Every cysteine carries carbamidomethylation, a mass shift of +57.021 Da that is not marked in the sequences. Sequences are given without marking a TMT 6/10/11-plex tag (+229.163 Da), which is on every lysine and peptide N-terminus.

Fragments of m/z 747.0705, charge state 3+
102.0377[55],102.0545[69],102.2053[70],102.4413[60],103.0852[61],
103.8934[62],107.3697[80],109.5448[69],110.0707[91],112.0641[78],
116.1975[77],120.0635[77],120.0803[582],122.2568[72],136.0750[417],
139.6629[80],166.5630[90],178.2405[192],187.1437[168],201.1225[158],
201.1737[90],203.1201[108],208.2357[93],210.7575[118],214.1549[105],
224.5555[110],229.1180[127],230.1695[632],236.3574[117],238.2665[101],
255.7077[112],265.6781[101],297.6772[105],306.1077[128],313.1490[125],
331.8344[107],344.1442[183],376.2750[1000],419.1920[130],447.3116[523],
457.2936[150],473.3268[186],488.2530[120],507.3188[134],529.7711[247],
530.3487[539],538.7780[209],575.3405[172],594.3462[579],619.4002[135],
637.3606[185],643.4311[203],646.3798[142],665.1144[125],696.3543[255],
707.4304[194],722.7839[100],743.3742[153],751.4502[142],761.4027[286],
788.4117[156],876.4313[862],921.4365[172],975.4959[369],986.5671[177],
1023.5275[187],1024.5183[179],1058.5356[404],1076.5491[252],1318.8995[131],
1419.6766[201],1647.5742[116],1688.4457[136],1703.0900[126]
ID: MTLADDVTLDDLIM[Oxidation]AK
Reliability: very strong, 99%
Modified residues: oxidation on M14
Source protein: AAA+ ATPase domain-containing protein (PSMC1, A0ABI7X944)
Organism: Felis catus
Residues the ladder does not order: M1-L3, L9-D11
Ion assignments:
  230.1695 cleaved tag
  265.6781 y(3)-CH4SO^2
  297.6772 y(3)^2
  344.1442 internal-LDD
  376.2750 y(1)
  447.3116 y(2)
  530.3487 y(3)-CH4SO
  575.3405 b(3)
  594.3462 y(3)
  643.4311 y(4)-CH4SO
  646.3798 b(4)
  707.4304 y(4)
  761.4027 b(5)
  788.4117 y(12)-H2O^2
  876.4313 b(6)
  975.4959 b(7)
  986.5671 y(7)-CH4SO
  1058.5356 b(8)-H2O
  1076.5491 b(8)
  1419.6766 b(11)

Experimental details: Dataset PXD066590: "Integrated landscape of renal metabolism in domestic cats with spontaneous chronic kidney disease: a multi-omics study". Sample from Felis catus. Sample conditions: material: kidney cortex. Enzyme: trypsin. Recorded on Orbitrap Fusion Lumos.